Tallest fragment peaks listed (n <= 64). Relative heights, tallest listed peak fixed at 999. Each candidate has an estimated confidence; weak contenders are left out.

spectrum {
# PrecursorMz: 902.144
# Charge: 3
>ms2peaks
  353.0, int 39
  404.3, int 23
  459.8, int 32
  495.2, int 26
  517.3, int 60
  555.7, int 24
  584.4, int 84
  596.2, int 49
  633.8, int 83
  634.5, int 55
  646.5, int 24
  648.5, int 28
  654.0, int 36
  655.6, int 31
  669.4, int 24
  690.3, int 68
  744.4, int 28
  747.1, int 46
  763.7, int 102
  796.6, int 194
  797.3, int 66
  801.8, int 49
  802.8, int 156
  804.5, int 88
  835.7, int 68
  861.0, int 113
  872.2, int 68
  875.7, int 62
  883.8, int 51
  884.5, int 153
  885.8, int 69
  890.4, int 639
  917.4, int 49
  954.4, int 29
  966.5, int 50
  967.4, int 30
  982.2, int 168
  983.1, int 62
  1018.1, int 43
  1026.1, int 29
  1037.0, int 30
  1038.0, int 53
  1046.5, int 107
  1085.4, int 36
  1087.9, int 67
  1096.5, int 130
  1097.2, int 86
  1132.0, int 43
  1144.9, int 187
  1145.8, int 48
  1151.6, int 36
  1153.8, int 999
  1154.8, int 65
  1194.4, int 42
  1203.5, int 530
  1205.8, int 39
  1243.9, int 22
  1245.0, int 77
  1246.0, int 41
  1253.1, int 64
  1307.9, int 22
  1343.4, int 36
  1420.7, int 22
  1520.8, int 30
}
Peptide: EAVVNTQELLDLLVKC[+47.9847]ENKIQTR
ID confidence: moderate, 80%
Fragment matches: 404.3 -> y_3; 495.2 -> b_5-H2O; 517.3 -> y_4; 584.4 -> y_9^2; 596.2 -> b_6-H2O; 633.8 -> y_10^2; 690.3 -> y_11^2; 747.1 -> y_12^2; 802.8 -> y_20^3; 804.5 -> y_13^2; 861.0 -> y_14^2; 917.4 -> y_15^2; 966.5 -> b_9-H2O; 967.4 -> b_9-H2O M+1; 982.2 -> y_16^2; 1046.5 -> y_17^2; 1096.5 -> y_18^2; 1144.9 -> y_19-H2O^2; 1153.8 -> y_19^2; 1203.5 -> y_20^2

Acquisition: The sample derives from Homo sapiens. CHAPS lysis, anti-NRBP1/2 or IgG immunoprecipitation on Protein G Dynabeads, 4–12% Bis-Tris gel, in-gel trypsin digestion; nanoLC C18 on LTQ Orbitrap XL (TOP5) or Orbitrap Elite (TOP25), data-dependent acquisition. Recorded for this sample: strain: MCF-7; material: cells; extract: immunoprecipitate, in-gel trypsin digest. The proteins were cleaved with trypsin. Fragment m/z values are accurate only to about 0.5.